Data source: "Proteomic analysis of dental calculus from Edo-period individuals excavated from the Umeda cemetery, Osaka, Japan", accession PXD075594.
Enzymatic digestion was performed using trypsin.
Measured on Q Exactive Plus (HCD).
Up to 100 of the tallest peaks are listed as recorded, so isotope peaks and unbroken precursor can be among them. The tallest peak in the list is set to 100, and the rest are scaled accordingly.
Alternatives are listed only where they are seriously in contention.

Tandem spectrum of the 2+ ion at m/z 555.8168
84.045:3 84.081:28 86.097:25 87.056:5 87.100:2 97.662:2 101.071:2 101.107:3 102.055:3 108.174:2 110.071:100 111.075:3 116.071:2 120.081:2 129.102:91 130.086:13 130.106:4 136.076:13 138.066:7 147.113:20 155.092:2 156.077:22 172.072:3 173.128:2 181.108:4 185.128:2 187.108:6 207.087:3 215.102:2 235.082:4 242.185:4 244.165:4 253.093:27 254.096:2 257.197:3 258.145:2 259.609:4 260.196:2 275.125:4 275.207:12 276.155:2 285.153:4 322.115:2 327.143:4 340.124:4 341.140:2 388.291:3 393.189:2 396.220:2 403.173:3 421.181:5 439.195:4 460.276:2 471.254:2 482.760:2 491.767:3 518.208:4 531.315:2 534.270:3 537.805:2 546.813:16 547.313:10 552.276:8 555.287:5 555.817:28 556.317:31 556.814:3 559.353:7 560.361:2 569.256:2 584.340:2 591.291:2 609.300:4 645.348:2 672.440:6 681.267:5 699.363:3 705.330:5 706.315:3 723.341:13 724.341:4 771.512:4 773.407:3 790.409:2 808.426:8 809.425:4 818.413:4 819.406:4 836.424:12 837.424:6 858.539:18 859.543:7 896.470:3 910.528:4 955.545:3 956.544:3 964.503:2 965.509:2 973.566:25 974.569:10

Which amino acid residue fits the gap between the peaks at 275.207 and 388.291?
Difference 113.084, in line with leucine or isoleucine (L/I) (residue mass 113.084).

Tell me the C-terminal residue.
It is lysine (K).

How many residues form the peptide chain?
A total of 10 residues.

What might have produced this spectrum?
HDSVLGNLKK (0.99)

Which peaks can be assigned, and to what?
84.081 imm. K-NH3, 86.097 imm. L/I, 87.056 imm. N, 87.100 imm. L/I isotope, 101.107 imm. K, 110.071 imm. H, 111.075 imm. H isotope, 129.102 y1-H2O, 130.086 y1-NH3, 130.106 y1-H2O isotope, 147.113 y1, 172.072 int. GN, 187.108 int. SV, 235.082 b2-H2O, 242.185 int. LK, 253.093 b2, 254.096 b2 isotope, 257.197 y2-H2O, 275.207 y2, 285.153 int. LGN, 322.115 b3-H2O, 340.124 b3, 388.291 y3, 421.181 b4-H2O, 439.195 b4, 482.760 b9++, 534.270 b5-H2O, 546.813 p-H2O++, 547.313 p-H2O++ isotope, 552.276 b5, 555.817 p++, 556.317 p++ isotope, 556.814 p++ 2nd isotope, 559.353 y5, 560.361 y5 isotope, 591.291 b6-H2O, 609.300 b6, 672.440 y6, 705.330 b7-H2O, 706.315 b7-NH3, 723.341 b7, 724.341 b7 isotope, 771.512 y7, 808.426 a8, 809.425 a8 isotope, 818.413 b8-H2O, 819.406 b8-NH3, 836.424 b8, 837.424 b8 isotope, 858.539 y8, 859.543 y8 isotope, 973.566 y9, 974.569 y9 isotope

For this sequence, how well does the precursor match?
The error is -0.2 ppm relative to the theoretical m/z of 555.8169.